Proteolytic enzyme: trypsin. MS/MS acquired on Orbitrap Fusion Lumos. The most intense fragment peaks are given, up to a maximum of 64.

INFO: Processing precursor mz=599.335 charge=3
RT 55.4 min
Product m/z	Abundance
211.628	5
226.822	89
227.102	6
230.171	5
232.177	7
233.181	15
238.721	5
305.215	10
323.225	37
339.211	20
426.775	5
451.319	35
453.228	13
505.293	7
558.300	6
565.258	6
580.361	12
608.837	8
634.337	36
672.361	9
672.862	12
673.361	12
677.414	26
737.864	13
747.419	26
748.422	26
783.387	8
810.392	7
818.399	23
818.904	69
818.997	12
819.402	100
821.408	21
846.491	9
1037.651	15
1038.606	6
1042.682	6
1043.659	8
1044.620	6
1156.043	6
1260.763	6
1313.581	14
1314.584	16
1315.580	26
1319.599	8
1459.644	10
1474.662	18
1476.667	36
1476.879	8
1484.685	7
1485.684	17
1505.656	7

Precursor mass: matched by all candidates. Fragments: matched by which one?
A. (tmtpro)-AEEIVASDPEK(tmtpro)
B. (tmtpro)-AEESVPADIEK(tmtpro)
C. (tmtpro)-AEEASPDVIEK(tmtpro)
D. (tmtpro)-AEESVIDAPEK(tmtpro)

Candidate A: (tmtpro)-AEEIVASDPEK(tmtpro). Looking at matched b and y ions, we get 8 for A, 4 for B, 4 for C and 6 for D.

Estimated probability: 99%
Assignments:
- b3, 634.337
- y1, 451.319
- y3, 677.414
- b4, 747.419
- y3++, 339.211
- y2, 580.361
- intact tag, 305.215
- b5, 846.491
- b2, 505.293